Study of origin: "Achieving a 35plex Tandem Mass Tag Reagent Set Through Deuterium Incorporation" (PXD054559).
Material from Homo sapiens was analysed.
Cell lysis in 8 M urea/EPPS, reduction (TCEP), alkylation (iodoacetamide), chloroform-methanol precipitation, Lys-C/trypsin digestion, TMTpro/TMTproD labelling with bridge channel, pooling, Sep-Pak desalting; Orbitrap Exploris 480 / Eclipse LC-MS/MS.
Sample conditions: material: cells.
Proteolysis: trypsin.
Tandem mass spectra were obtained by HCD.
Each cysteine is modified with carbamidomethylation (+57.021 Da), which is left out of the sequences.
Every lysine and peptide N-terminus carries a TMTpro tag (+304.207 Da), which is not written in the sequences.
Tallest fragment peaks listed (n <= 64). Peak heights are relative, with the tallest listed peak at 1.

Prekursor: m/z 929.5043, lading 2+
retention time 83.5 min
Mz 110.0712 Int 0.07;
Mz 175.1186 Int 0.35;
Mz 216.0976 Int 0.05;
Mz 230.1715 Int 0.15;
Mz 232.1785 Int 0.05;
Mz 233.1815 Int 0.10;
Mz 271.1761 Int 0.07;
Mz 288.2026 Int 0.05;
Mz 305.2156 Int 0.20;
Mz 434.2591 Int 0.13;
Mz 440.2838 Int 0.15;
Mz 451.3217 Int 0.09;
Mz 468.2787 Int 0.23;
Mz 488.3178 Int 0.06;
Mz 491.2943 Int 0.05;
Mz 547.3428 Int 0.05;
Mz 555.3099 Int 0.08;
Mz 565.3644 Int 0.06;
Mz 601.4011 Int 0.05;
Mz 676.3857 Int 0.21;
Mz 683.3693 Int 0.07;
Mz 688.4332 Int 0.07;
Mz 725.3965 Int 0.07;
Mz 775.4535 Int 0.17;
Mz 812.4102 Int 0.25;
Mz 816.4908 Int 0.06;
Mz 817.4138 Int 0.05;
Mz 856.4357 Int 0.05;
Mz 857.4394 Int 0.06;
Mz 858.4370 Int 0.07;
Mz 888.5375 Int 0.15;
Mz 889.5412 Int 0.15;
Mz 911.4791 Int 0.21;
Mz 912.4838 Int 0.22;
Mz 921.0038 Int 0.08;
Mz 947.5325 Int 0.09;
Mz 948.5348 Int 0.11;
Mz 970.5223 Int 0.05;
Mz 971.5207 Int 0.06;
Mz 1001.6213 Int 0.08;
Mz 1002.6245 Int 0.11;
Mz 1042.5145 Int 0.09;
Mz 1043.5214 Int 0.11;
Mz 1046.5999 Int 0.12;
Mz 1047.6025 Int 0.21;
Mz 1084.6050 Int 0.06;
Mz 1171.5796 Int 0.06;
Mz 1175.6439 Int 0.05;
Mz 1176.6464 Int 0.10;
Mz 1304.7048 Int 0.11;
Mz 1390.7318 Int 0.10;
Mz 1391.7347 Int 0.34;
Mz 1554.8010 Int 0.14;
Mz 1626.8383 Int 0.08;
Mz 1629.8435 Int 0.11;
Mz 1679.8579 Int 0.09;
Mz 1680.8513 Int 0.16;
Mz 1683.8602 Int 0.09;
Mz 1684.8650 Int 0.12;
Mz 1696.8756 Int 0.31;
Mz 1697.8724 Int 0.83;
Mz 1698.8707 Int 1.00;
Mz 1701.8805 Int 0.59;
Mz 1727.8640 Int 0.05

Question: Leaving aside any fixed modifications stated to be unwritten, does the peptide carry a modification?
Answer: No, none.

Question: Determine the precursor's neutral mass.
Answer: Multiplying (m/z − 1.00728) by 2 gives a neutral mass of 1856.994 Da.

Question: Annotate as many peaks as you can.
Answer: 175.12 [y1+ +R] | 288.20 [y2+ +L] | 488.32 [y4+ +SI] | 601.40 [y5+ +L] | 688.43 [y6+ +S] | 816.49 [y7+ +Q] | 947.53 [y8+ +M] | 1046.60 [y9+ +V] | 1175.64 [y10+ +E] | 1390.73 [y12+ +SQ] | 468.28 [b1+ +Y] | 555.31 [b2+ +S] | 683.37 [b3+ +Q] | 812.41 [b4+ +E] | 911.48 [b5+ +V] | 1042.51 [b6+ +M] | 271.18 [y2-NH3+] | 440.28 [a1+] | 305.22 [intact tag] | 912.48 [b5+ 13C] | 1043.52 [b6+ 13C]

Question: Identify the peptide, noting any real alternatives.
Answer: YSQEVMQSLSILR (confidence 99%)

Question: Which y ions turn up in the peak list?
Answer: y1, y2, y4, y5, y6, y7, y8, y9, y10 and y12.

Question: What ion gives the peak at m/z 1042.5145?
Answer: The peak at m/z 1042.5145 belongs to b6+, i.e. the first 6 residues (YSQEVM), charge 1+.

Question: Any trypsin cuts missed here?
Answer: None were missed.